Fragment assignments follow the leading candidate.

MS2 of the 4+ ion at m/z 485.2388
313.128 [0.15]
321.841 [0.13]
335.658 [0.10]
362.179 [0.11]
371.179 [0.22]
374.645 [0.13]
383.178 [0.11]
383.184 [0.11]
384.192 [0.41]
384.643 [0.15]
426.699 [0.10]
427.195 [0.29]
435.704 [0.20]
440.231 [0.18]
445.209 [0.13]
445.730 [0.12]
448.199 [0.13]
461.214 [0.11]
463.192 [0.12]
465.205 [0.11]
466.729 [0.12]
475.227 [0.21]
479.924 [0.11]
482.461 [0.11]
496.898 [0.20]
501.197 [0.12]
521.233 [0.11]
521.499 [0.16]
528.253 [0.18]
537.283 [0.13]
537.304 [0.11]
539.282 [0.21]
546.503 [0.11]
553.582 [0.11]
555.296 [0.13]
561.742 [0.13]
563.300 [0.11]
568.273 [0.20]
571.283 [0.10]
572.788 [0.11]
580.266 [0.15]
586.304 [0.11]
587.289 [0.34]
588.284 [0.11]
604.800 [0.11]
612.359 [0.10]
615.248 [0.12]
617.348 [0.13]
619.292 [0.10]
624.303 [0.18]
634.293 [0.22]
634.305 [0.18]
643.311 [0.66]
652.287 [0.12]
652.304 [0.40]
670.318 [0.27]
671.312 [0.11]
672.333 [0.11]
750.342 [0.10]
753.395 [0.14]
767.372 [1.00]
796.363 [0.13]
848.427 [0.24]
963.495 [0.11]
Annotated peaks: 427.195: y4 | 555.296: y5 | 670.318: y6 | 335.658: y6++ | 767.372: y7 | 384.192: y7++ | 963.495: y9 | 321.841: y9+++ | 604.800: y12++ | 643.311: b7 | 537.283: y5-H2O | 652.304: y6-H2O | 750.342: y7-NH3 | 848.427: y8-H2O | 568.273: b6-H2O | 435.704: b10-H2O++ | 440.231: internal KSHS | 537.304: internal PVPDK
Peptide matches:
1) SPKGSEGSGTSPVPDKSHSP (90%)
Formula: C80H128N24O32 | Calculated monoisotopic mass: 1936.9126 Da | Matched intensity: 43% | Bond coverage: 7 of 19 | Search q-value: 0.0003 | Stretches of unproven order: S1-G7, G9-S11, P12-V13, S17-P20

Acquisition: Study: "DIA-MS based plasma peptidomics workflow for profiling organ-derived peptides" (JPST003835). The biological material was derived from Mus musculus. Endogenous peptide extraction from mouse plasma (6 µL equivalent) and organs (400 µg equivalent); timsTOF HT LC-MS with DDA and DIA acquisition; some liver DDA runs compare precursor charge ranges 1-5 and 2-5. Conditions of this sample: material: liver; extract: endogenous peptide extract. Digestion protocol: none (no protease). MS instrument: timsTOF HT.